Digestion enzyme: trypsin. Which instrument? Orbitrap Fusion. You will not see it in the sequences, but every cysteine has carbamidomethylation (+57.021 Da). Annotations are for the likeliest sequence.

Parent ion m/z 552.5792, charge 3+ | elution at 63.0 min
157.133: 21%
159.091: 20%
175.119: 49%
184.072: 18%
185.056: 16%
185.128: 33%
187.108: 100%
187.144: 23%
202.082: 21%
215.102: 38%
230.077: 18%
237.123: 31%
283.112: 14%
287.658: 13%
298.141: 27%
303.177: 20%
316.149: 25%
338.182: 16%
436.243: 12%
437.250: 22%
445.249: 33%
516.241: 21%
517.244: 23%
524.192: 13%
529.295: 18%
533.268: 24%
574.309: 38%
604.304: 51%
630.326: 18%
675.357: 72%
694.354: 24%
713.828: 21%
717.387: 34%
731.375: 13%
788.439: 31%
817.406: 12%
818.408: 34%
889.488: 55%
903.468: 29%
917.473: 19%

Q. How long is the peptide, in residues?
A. Its length is 14 residues.

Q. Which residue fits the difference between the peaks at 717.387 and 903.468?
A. That is a gap of 186.081, so it matches tryptophan (W) (residue mass 186.079).

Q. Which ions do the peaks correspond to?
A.
175.119: y1 +R
303.177: y3 +GA
533.268: y5 +TE
604.304: y6 +A
717.387: y7 +I
903.468: y8 +W
713.828: y12++
230.077: b2 +ND
516.241: y5-NH3
202.082: a2
524.192: PECH internal
159.091: imm(W)

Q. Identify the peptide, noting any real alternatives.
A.
1) NDPECHWIATEGAR (0.99)

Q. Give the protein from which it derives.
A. Uncharacterized protein (SPO3324, Q5LN88, Ruegeria pomeroyi), residues 164 to 177.

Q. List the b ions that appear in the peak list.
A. b2.

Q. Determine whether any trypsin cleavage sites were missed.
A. Zero missed sites.